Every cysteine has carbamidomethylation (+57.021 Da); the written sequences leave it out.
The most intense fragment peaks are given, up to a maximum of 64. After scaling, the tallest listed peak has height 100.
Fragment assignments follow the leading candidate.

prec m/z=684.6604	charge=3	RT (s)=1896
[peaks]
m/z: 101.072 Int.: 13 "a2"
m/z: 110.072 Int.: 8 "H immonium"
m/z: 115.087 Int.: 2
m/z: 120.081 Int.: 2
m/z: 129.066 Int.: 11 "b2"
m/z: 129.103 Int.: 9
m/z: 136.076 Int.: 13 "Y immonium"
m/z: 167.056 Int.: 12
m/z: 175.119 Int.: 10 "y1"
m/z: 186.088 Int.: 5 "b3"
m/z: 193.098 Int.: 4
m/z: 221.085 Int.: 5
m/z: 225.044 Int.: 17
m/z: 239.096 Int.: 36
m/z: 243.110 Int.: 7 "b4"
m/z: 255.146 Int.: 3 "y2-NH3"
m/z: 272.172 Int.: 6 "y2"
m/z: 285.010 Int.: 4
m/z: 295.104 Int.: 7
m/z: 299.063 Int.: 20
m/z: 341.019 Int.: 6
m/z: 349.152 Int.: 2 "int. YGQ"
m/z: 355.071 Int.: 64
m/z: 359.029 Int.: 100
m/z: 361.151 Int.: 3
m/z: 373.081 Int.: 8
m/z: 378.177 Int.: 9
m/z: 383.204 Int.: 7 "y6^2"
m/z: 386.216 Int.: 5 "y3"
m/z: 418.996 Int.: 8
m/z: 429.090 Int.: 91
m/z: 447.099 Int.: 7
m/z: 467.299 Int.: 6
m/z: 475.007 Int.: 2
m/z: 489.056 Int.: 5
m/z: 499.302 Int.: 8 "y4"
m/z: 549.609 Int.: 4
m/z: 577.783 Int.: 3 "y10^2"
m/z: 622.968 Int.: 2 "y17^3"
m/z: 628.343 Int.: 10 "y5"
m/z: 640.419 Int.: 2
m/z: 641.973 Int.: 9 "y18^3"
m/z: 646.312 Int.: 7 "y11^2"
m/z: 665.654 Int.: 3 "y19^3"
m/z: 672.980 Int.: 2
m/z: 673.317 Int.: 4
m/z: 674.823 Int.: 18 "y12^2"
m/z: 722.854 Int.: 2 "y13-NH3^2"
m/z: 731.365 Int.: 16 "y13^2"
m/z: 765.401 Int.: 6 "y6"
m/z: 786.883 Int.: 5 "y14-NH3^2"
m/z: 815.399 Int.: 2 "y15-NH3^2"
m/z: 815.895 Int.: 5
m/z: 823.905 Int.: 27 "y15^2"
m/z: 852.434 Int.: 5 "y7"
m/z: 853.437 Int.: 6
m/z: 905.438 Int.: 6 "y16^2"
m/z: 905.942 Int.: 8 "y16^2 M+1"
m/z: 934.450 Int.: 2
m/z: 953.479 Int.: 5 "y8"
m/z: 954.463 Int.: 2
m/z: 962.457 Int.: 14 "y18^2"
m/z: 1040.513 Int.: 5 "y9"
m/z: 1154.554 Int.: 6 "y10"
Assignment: GAGGYGQLGHNSTSHEINPR, very strong, 99%
Elemental formula: C85H130N30O30
Organism: Homo sapiens
Observed mass: 2050.959 Da
Residues whose order the peaks leave open: G6-Q7

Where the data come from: Sample from Homo sapiens. Conditions of this sample: material: bladder tissue; method: LC-MS/MS, Q Exactive HF. Fragment ions were generated by HCD.